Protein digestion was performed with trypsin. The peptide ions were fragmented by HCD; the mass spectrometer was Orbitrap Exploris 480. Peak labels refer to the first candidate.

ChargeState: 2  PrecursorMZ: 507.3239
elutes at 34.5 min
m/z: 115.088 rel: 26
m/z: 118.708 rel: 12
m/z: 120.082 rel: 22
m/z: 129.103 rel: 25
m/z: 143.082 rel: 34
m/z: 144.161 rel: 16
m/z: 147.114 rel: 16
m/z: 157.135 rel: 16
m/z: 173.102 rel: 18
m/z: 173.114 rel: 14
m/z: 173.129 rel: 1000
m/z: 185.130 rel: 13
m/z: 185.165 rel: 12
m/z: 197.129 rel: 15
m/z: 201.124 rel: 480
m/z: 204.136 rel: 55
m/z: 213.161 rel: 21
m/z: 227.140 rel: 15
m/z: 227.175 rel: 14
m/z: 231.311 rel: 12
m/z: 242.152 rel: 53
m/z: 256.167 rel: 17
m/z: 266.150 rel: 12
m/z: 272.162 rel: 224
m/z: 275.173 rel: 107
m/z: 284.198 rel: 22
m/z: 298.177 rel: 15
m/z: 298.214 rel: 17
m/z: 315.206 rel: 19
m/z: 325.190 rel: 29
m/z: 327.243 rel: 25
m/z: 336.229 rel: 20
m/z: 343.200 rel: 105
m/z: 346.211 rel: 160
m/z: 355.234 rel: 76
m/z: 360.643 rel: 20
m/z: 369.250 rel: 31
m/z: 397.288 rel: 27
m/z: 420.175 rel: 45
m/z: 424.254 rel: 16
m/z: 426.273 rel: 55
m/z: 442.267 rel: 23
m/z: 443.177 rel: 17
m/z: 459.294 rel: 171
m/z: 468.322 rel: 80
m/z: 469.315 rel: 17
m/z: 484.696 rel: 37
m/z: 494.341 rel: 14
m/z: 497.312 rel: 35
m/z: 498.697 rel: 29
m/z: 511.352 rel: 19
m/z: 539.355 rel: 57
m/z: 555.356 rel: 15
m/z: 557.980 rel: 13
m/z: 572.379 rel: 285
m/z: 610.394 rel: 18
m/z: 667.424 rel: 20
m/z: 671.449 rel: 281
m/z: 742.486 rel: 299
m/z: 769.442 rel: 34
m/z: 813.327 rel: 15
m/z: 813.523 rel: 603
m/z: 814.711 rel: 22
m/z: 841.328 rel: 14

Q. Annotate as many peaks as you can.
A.
* 147.114 = y1
* 204.136 = y2
* 275.173 = y3
* 346.211 = y4
* 459.294 = y5
* 572.379 = y6
* 671.449 = y7
* 336.229 = y7(2+)
* 742.486 = y8
* 813.523 = y9
* 201.124 = b2
* 272.162 = b3
* 343.200 = b4
* 442.267 = b5
* 555.356 = b6
* 129.103 = y1-H2O
* 325.190 = b4-H2O
* 424.254 = b5-H2O
* 173.129 = a2
* 315.206 = a4
* 115.088 = AA-CO internal
* 143.082 = AA internal
* 157.135 = LA-CO internal
* 185.130 = LA internal
* 185.165 = VI-CO internal
* 213.161 = VI internal
* 227.175 = IL internal
* 242.152 = AAV internal
* 256.167 = LAA internal
* 284.198 = AVI internal
* 298.214 = ILA internal
* 355.234 = LAAV internal
* 369.250 = ILAA internal

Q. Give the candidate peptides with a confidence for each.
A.
1. SLAAVILAAGK (99%)